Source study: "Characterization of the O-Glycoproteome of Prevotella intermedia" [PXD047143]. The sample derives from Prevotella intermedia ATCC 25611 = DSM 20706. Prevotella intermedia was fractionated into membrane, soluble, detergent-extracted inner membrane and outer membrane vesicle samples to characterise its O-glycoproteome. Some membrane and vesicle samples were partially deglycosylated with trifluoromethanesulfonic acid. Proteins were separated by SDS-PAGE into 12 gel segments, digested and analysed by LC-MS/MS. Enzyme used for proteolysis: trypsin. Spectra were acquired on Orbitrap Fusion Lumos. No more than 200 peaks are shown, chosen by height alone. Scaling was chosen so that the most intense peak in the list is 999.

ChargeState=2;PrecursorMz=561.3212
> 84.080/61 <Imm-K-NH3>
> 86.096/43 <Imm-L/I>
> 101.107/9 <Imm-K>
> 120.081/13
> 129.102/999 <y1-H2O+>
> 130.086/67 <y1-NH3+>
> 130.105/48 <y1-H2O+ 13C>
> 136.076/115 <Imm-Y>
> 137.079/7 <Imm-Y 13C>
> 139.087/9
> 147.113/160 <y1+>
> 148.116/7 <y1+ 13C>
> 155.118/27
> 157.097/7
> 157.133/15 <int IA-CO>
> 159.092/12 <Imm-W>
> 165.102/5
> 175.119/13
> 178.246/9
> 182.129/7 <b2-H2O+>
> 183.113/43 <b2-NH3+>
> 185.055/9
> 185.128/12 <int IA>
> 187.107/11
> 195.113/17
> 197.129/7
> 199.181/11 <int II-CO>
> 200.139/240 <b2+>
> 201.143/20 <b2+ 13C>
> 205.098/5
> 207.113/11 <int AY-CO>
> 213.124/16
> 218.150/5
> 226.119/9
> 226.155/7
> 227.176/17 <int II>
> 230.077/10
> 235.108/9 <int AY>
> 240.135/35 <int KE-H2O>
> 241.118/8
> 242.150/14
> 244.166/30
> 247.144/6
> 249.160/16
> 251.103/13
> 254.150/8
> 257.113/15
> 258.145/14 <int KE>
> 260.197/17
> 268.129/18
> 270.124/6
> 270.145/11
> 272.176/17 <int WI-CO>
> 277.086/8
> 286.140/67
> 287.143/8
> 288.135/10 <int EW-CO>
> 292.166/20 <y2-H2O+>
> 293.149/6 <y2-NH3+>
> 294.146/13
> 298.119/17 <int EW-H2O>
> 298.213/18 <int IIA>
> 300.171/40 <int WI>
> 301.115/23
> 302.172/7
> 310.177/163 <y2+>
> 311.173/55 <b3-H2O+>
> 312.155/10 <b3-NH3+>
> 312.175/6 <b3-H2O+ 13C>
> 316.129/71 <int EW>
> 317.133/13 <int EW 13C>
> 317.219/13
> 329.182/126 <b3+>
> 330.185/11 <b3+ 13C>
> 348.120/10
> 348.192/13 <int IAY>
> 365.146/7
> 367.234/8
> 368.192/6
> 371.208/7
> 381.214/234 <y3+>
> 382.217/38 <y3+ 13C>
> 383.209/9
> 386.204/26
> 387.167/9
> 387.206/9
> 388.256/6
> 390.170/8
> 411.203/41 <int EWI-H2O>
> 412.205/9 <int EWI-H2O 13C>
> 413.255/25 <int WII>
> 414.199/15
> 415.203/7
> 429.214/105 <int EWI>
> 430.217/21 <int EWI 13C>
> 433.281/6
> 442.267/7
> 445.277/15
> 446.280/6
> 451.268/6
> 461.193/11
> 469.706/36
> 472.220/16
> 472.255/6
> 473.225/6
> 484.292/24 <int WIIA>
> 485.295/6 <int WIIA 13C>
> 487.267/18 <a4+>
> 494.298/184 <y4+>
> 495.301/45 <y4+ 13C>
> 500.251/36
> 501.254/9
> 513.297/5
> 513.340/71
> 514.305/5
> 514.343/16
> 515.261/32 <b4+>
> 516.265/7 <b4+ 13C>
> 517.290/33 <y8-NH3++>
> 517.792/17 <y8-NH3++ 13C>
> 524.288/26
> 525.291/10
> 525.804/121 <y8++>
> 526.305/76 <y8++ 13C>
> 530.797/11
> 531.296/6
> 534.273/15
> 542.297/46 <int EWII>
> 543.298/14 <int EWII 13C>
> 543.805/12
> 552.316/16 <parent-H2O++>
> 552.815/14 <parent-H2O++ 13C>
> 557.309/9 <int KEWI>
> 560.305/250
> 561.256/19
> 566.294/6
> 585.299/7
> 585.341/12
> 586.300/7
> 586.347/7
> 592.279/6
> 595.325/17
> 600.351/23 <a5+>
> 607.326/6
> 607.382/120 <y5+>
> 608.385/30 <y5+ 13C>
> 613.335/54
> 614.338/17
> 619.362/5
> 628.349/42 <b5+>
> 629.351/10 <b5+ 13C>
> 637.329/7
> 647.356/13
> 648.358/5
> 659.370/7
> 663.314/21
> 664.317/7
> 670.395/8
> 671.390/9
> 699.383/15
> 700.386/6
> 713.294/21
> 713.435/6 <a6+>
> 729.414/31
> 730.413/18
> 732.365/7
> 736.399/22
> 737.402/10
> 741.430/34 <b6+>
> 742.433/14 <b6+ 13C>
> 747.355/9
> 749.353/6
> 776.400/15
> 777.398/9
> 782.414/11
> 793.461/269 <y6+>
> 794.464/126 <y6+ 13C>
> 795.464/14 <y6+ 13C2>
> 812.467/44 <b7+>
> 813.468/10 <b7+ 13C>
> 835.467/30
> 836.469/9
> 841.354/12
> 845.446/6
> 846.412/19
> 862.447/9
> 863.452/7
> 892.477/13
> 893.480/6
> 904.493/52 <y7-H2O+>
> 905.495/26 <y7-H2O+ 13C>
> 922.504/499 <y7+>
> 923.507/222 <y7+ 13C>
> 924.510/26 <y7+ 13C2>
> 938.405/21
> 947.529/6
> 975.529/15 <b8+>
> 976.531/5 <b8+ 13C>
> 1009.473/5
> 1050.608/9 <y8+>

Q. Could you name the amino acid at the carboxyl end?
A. Lysine, symbol K.

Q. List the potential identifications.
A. AKEWIIAYK
Reliability: confident, 99%
Also possible: nothing close

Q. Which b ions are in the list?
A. b2, b3, b4, b5, b6, b7 and b8.

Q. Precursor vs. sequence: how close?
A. With a calculated m/z of 561.3213, the error comes to -0.2 ppm.

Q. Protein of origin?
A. Transglycosylase (CTM59_02325, A0A2M8TM29), residues 184 to 192 (other genes whose proteins hold it: 13).

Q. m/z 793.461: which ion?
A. The identity of the m/z 793.461 peak is y6+: the last 6 residues (WIIAYK), charge 1+.